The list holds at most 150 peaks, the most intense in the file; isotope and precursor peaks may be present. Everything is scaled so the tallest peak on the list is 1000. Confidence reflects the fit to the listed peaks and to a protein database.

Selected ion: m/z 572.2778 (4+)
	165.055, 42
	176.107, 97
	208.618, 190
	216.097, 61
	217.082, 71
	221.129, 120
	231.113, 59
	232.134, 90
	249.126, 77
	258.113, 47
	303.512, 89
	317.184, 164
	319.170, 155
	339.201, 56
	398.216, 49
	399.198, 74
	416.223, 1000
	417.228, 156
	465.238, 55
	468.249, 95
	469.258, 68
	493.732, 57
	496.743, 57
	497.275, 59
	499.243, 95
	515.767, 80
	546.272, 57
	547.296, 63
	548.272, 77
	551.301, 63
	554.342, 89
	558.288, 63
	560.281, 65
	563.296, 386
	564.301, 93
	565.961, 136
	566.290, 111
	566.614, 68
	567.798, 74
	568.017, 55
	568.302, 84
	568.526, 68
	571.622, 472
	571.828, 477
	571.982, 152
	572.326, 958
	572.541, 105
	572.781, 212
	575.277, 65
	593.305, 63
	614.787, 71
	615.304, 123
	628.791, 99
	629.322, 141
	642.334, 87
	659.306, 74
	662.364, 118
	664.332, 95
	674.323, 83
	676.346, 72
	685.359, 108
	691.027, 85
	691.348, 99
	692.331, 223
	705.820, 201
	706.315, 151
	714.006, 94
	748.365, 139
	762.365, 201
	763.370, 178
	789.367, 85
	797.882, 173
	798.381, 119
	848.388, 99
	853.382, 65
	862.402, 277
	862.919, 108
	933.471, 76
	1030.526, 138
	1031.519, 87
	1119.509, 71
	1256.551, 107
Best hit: FTNTKESSSHHPGIAEFPSRG
Conf.: 0.99
Next best: n/a
Chemical formula: C99H148N30O33 | Monoisotopic mass: 2285.0825 Da | Precursor mass error: -0.2 ppm | Explained intensity: 48% | Protein match: Fibrinogen alpha chain (FGA, P02671)
Labelled peaks: 208.618: y(4)^2, 216.097: int(TN), 217.082: int(ES), 221.129: a(2), 231.113: b(2)-H2O, 232.134: y(2), 249.126: b(2), 319.170: y(3), 339.201: int(PGIA), 398.216: y(4)-H2O, 399.198: y(4)-NH3, 416.223: y(4), 417.228: y(4) 13C, 468.249: int(PGIAE), 515.767: y(10)^2, 546.272: y(5)-NH3, 563.296: y(5), 564.301: y(5) 13C, 568.017: precursor-NH3^4, 575.277: b(16)^3, 615.304: int(PGIAEF), 628.791: b(11)^2, 674.323: y(6)-H2O, 692.331: y(6), 705.820: b(13)^2, 706.315: b(13)^2 13C, 762.365: b(14)^2, 789.367: b(15)-NH3^2, 797.882: b(15)^2, 798.381: b(15)^2 13C, 853.382: b(16)-H2O^2, 862.402: b(16)^2, 933.471: y(9), 1030.526: y(10), 1031.519: y(10) 13C, 1119.509: b(10), 1256.551: b(11)

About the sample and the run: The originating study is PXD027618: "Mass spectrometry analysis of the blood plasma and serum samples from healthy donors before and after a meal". The sample is from Homo sapiens. Sample details: material: blood serum; clinical group: healthy; extract: endogenous peptides (below 10 kDa ultrafiltrate, C18 desalted). These are peptides measured without any protease digest. Mass spectrometer used: Q Exactive HF.